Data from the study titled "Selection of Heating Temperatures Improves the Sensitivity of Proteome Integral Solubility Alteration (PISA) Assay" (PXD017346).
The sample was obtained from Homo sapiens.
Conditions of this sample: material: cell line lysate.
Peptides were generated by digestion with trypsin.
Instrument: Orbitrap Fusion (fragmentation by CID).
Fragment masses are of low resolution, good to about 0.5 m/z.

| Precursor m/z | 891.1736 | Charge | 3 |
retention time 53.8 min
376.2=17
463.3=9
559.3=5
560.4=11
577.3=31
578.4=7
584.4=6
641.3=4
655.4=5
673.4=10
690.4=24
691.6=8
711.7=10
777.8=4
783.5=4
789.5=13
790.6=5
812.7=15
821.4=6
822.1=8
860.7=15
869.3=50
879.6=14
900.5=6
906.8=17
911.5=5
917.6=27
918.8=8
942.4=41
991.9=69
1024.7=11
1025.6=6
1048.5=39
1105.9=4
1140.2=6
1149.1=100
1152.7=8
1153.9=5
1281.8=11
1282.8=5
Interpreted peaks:
m/z 376.2: y1
m/z 463.3: y2
m/z 560.4: y3-NH3
m/z 577.3: y3
m/z 578.4: y3 isotope
m/z 584.4: b3
m/z 655.4: b4
m/z 673.4: y4-NH3
m/z 690.4: y4
m/z 691.6: y4 isotope
m/z 711.7: b12-H2O++
m/z 777.8: b13++
m/z 783.5: b5
m/z 789.5: y5
m/z 790.6: y5 isotope
m/z 812.7: b14-H2O++
m/z 821.4: b14++
m/z 860.7: y6
m/z 869.3: b15-H2O++
m/z 900.5: y7-NH3
m/z 906.8: b16++
m/z 911.5: b6
m/z 917.6: y7
m/z 918.8: y7 isotope
m/z 942.4: b17++
m/z 991.9: b18++
m/z 1024.7: b7
m/z 1025.6: b7 isotope
m/z 1048.5: b19++
m/z 1152.7: b9
m/z 1153.9: b9 isotope
m/z 1281.8: b10
m/z 1282.8: b10 isotope
Match: [+229.1629]-QLLAQQLGAESADSIGAVLNSK[+229.1629] (prob. 99%)
Chemical formula: C110[13C]8H201N29[15N]2O38
Calculated mass: 2670.4958 Da
Precursor mass error: +1.2 ppm
Intensity explained: 78%
Backbone bonds with an ion: 16 of 21
Protein: N(6)-adenosine-methyltransferase non-catalytic subunit METTL14 (METTL14, Q9HCE5)
Position in protein: 17-38
Species: Homo sapiens
Precursor neutral mass: 2670.499 Da
Order not fixed by the main ion series: Q1-L3, G8-A9, S11-D13